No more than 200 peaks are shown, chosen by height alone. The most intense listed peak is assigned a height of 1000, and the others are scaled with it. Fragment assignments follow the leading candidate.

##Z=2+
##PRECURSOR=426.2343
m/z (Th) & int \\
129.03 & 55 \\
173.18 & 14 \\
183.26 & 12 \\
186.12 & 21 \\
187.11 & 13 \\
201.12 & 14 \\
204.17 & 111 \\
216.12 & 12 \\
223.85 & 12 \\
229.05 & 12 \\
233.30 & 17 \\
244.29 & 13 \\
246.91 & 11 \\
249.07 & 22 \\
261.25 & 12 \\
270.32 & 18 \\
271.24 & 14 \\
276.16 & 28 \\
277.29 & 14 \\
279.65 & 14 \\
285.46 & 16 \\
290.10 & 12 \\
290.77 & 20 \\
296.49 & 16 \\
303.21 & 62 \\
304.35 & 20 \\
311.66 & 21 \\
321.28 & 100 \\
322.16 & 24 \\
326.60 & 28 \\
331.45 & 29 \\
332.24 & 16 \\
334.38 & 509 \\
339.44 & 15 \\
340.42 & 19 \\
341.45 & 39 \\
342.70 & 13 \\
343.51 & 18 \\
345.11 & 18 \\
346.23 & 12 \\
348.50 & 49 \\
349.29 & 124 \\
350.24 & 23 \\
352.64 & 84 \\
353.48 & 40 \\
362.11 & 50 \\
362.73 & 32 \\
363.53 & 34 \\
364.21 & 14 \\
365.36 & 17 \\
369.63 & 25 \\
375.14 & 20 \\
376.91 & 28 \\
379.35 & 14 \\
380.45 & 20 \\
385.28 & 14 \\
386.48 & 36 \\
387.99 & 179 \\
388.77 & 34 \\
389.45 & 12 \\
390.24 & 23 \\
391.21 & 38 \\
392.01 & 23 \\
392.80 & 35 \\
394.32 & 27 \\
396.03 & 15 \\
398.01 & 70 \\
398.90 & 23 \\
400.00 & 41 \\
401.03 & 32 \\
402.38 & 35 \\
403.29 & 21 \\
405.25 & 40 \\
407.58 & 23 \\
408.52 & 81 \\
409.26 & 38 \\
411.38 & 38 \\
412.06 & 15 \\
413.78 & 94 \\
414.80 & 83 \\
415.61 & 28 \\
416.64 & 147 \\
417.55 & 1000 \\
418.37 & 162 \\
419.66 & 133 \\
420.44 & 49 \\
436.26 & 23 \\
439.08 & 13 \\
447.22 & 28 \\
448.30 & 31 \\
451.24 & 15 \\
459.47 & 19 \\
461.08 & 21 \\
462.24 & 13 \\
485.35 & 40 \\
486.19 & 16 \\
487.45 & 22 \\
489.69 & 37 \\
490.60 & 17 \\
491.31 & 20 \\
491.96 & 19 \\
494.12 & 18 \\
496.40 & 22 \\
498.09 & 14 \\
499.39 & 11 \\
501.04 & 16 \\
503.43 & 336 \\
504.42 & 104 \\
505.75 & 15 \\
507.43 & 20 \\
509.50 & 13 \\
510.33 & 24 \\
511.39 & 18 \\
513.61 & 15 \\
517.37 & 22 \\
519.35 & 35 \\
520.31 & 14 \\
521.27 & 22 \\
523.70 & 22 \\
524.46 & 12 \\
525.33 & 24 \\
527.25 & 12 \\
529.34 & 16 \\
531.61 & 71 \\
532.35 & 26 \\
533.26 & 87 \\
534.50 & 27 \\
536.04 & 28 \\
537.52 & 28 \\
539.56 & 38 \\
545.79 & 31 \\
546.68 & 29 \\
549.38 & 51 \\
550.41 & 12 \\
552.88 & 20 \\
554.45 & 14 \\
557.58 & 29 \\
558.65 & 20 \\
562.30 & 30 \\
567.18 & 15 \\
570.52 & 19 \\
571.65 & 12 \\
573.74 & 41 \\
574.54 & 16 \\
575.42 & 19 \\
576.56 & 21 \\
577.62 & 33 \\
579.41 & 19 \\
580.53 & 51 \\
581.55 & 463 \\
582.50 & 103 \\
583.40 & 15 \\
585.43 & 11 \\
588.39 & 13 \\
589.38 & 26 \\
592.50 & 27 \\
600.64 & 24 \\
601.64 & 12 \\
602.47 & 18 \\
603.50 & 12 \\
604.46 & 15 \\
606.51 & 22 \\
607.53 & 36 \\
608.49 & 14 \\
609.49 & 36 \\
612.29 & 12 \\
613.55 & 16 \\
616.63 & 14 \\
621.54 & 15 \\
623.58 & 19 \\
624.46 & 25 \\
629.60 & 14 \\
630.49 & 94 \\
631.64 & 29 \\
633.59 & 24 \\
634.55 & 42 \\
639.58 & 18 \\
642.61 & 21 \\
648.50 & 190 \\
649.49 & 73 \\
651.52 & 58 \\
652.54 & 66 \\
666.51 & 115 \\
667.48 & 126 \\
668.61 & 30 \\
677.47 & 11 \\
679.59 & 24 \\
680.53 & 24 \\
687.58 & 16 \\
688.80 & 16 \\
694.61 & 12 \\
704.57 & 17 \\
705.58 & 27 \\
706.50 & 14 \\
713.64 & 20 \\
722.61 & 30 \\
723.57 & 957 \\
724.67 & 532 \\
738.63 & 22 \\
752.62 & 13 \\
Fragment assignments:
204.17	y2 +GK
503.43	y5 +SLV
666.51	y6 +Y
723.57	y7 +G
349.29	b4
436.26	b5 +S
549.38	b6 +L
648.50	b7 +V
630.49	b7-H2O
321.28	a4
417.55	precursor-H2O^2
350.24	b4 13C
504.42	y5 13C
550.41	b6 13C
631.64	b7-H2O 13C
724.67	y7 13C
Assignment: GAGYSLVGK (0.99)
Calculated mass: 850.4549 Da; Intensity explained: 38%; Stretches of unproven order: G1-A2, G8-K9

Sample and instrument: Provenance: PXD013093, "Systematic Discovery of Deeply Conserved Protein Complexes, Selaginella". Species of origin: Selaginella moellendorffii. Sample details: run type: fraction series; material: green tissue; extract: native protein extract, size exclusion chromatography; fraction: SEC fraction 04. Digestion was done with trypsin. MS/MS acquired on Orbitrap Fusion Lumos. MS2 resolution: low (0.5 m/z tolerance).